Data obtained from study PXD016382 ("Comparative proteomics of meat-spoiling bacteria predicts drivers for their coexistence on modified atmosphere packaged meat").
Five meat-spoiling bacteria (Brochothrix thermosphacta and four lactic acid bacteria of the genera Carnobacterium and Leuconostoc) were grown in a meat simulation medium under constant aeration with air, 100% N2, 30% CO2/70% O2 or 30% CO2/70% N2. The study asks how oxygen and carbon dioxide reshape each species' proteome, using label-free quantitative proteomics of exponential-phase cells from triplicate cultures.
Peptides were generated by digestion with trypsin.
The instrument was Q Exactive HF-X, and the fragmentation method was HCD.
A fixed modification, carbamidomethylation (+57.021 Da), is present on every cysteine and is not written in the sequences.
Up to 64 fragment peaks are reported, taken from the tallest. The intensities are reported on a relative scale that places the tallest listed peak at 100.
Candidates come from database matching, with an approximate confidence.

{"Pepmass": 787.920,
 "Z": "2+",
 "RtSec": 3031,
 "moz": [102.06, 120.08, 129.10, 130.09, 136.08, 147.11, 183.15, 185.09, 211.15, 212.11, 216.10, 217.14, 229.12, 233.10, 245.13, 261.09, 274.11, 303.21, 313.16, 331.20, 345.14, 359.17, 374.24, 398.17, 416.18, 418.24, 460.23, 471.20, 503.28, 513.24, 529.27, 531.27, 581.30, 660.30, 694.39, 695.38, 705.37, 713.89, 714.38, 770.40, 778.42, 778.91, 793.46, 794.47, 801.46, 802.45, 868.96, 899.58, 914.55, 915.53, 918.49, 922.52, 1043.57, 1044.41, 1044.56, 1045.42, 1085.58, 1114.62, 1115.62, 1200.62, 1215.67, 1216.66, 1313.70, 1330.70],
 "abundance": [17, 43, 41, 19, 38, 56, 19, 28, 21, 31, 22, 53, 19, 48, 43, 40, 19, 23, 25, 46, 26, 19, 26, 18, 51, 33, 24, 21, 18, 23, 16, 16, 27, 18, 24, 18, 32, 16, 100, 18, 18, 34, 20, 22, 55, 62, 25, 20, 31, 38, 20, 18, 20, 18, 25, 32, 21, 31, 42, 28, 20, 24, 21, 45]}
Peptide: FPNTAEIGLEQ[+0.9840]AGVK
Conf.: almost certain
Formula: C70H111N17O24
Calculated mass: 1573.7988 Da
Explained intensity: 50%
Explained peaks: 102.06 imm(E), 120.08 imm(F), 129.10 y1-H2O, 130.09 y1-NH3, 147.11 y1, 212.11 PN internal, 216.10 NT internal, 217.14 a2, 245.13 b2, 303.21 y3, 313.16 PNT internal, 359.17 b3, 374.24 y4, 416.18 NTAE internal, 460.23 b4, 531.27 b5, 660.30 b6, 705.37 y14-H2O++, 714.38 y14++, 778.91 precursor-H2O++, 802.45 y8, 915.53 y9, 1044.56 y10, 1115.62 y11, 1216.66 y12, 1313.70 y13-NH3, 1330.70 y13